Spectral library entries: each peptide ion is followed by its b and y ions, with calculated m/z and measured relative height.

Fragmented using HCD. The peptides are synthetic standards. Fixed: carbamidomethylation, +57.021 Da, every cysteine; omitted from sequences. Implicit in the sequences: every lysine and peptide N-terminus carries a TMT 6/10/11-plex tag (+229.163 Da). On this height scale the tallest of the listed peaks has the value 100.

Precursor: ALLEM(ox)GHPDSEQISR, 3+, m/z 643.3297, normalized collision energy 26
{1125.528, 2} y10+
{997.534, 7} b7+
{931.448, 100} y8+
{877.435, 3} b14++
{860.475, 12} b6+
{834.395, 10} y7+
{833.919, 4} b13++
{814.391, 2} y14++
{803.453, 6} b5+
{777.377, 7} b12++
{719.368, 10} y6+
{713.348, 6} b11++
{656.418, 13} b4+
{636.786, 10} y11++
{632.336, 2} y5+
{605.310, 8} b9++
{563.268, 3} y10++
{534.757, 6} y9++
{527.375, 3} b3+
{503.294, 5} y4+
{499.271, 61} b7++
{466.228, 24} y8++
{414.291, 2} b2+
{301.207, 2} b1+
{262.151, 2} y2+
{175.119, 6} y1+

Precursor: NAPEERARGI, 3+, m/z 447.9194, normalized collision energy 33
{770.388, 4} b5+
{641.346, 42} b4+
{499.773, 4} y9++
{464.254, 4} y8++
{416.262, 15} y4+
{415.250, 46} b2+
{351.206, 100} y6++
{344.213, 12} b1+
{286.685, 12} y5++

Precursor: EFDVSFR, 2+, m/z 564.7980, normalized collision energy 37
{807.409, 32} b5+
{770.383, 15} y6+
{720.377, 23} b4+
{623.315, 5} y5+
{621.308, 93} b3+
{508.288, 68} y4+
{506.281, 8} b2+
{409.219, 5} y3+
{359.213, 15} b1+
{322.187, 4} y2+
{175.119, 100} y1+

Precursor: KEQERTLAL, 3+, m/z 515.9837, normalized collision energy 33
{959.516, 22} y8+
{830.473, 33} y7+
{707.925, 33} b8++
{672.406, 33} b7++
{573.372, 33} y5+
{487.290, 67} b4++
{422.768, 33} b3++
{358.739, 100} b2++
{294.218, 44} b1++
{203.139, 67} y2+
{132.102, 67} y1+